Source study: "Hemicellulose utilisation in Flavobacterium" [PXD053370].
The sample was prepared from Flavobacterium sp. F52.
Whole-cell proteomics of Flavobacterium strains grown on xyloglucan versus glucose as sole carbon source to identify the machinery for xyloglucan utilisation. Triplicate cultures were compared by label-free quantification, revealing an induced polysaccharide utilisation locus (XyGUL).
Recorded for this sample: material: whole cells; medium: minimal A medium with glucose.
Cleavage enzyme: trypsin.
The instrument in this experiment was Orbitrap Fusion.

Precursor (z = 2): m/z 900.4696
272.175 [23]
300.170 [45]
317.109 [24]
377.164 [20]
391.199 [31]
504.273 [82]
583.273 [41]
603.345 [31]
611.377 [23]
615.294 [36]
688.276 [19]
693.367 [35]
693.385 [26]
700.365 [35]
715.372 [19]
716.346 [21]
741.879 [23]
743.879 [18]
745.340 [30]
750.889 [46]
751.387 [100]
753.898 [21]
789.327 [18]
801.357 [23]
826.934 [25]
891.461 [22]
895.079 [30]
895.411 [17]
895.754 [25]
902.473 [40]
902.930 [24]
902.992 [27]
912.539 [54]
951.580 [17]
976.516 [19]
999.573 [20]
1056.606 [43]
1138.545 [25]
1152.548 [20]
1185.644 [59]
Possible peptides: {"IWWEEGSPLVVLSER": 0.99}
PTMs: none | Formula: C84H126N20O24 | Calculated monoisotopic mass: 1798.9254 Da | Error: -0.4 ppm | Explained intensity: 43% | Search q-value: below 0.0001 | Stretches of unproven order: I1-W2, W3-E4, P8-V10, S13-R15
Fragment assignments: 272.175 = a2, 300.170 = b2, 391.199 = y3, 504.273 = y4, 603.345 = y5, 615.294 = b4, 741.879 = y13-H2O²⁺, 750.889 = y13²⁺, 801.357 = b6, 891.461 = p-H2O²⁺, 912.539 = y8, 999.573 = y9, 1056.606 = y10, 1185.644 = y11